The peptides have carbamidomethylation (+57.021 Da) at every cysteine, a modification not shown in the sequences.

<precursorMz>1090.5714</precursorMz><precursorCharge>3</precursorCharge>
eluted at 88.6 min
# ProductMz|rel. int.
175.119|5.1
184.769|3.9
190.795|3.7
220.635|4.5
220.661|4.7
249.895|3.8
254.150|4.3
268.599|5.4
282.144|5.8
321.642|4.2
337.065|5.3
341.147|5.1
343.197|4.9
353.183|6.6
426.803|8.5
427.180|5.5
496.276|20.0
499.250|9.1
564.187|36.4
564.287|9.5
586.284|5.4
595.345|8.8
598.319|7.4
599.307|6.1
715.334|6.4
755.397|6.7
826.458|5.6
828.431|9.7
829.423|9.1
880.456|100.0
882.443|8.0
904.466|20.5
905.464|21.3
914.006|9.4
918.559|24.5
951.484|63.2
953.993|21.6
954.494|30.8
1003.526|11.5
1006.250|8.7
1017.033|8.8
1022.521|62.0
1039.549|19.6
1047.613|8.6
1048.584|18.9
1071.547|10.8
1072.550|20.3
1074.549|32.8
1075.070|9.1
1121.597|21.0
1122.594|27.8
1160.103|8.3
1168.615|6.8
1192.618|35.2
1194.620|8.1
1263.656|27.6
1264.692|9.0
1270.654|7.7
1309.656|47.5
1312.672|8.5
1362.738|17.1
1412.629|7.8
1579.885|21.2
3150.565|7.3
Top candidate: EQVLERPSQELPSSVQ(deam)VVAAVAAPSSTFSVR (weak); else EQVLERPSQELPSSVQVVAAVAAPSSTFSVR with an M+1 precursor (weak)
Observed mass: 3268.692 Da
Marked peaks (top candidate):
mz,ion
175.119,y1
599.307,b5
755.397,b6
880.456,y8
951.484,y9
954.494,b17^2+
1022.521,y10
1039.549,b19^2+
1075.070,b20^2+
1121.597,y11
1122.594,y11 isotope
1160.103,b22^2+
1192.618,y12
1263.656,y13
1309.656,b11
1362.738,y14

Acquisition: Taxonomy: Homo sapiens. Sample conditions: strain: NB4; material: cells; medium: RPMI-1640; method: label-free nanoLC-MS/MS, Q Exactive, Top10 HCD. Proteolytic enzyme: trypsin. Peptide fragmentation: HCD.